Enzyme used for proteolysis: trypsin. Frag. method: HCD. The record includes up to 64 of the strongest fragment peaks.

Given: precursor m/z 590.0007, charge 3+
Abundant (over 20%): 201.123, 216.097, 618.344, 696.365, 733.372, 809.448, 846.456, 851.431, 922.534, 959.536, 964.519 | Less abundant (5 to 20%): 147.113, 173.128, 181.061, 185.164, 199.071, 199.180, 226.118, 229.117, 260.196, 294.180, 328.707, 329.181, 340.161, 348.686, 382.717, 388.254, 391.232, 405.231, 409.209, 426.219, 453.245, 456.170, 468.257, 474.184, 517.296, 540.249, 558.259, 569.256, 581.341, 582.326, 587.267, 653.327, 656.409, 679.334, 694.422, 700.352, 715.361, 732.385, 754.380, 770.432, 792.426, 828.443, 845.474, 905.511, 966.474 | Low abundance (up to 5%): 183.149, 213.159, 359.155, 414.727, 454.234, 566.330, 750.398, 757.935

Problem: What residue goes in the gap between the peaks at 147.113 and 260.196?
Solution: That is a gap of 113.083, so it matches leucine or isoleucine (L/I) (residue mass 113.084).

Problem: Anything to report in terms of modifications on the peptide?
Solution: Yes, report deamidation on N10.

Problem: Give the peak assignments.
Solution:
ion	m/z
y1 +K	147.113
y2 +I	260.196
y4 +GA	388.254
y5 +E	517.296
y6 +T	618.344
y7 +N(+0.98)	733.372
y8 +I	846.456
y9 +L	959.536
y14^2	770.432
b2 +DL	229.117
b5 +KPQ	582.326
b6 +N	696.365
b6^2	348.686
b7 +L	809.448
b7^2	405.231
b8 +L	922.534
y7-H2O	715.361
y8-H2O	828.443
y8-H2O^2	414.727
b6-NH3	679.334
b7-NH3	792.426
b8-NH3	905.511
a2	201.123
internal PQ	226.118
internal PQN	340.161
internal TEGA	359.155
internal PQNL	453.245
internal KPQN	468.257
internal PQNLL	566.330

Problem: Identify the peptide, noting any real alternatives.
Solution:
1. DLKPQNLLIN(+0.98)TEGAIK | 99%

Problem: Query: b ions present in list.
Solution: b2, b5, b6, b7 and b8.

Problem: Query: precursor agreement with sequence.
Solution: Calculated m/z: 589.9999; error: +1.4 ppm.

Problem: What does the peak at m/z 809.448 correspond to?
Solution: The peak at m/z 809.448 is the ion b7, which here means the first 7 residues (DLKPQNL), charge 1+.